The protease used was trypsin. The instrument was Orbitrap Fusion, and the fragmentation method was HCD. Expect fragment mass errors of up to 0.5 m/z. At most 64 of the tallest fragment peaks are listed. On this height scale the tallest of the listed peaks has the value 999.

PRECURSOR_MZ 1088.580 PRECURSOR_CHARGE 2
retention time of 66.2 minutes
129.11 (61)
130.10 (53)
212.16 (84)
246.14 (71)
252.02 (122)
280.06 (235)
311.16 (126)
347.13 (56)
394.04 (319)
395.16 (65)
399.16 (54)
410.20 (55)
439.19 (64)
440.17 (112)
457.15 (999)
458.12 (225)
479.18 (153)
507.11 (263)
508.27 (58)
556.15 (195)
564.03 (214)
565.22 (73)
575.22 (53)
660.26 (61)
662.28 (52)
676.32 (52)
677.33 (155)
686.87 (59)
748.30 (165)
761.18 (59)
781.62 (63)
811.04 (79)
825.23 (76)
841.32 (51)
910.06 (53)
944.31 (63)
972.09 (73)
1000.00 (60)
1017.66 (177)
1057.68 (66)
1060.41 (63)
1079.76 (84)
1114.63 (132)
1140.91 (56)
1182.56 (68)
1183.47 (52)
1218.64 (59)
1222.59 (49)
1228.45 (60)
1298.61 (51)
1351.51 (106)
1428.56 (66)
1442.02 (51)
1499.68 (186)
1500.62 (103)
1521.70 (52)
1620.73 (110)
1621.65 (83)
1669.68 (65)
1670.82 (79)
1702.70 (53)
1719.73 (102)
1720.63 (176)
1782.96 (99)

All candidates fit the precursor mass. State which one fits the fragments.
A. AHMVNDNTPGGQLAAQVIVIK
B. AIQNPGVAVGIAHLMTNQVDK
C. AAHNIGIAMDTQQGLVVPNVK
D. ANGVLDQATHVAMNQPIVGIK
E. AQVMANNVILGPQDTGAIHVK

Candidate C. A count of matched b and y ions gives 3 for A, 1 for B, 23 for C, 1 for D and 2 for E.

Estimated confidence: confident, 99%
Fragment annotation:
129.11  y1-H2O
246.14  y2
252.02  a3
280.06  b3
394.04  b4
395.16  b4 13C
439.19  y4-H2O
440.17  y4-NH3
457.15  y4
458.12  y4 13C
479.18  a5
507.11  b5
508.27  b5 13C
556.15  y5
564.03  b6
565.22  b6 13C
660.26  b7-NH3
676.32  b13++
677.33  b7
748.30  b8
1017.66  y19++
1079.76  prec-H2O++
1182.56  y11
1183.47  y11 13C
1351.51  b13
1428.56  y13
1499.68  y14
1500.62  y14 13C
1521.70  b15
1620.73  b16
1621.65  b16 13C
1669.68  y16
1670.82  y16 13C
1702.70  b17-NH3
1719.73  b17
1782.96  y17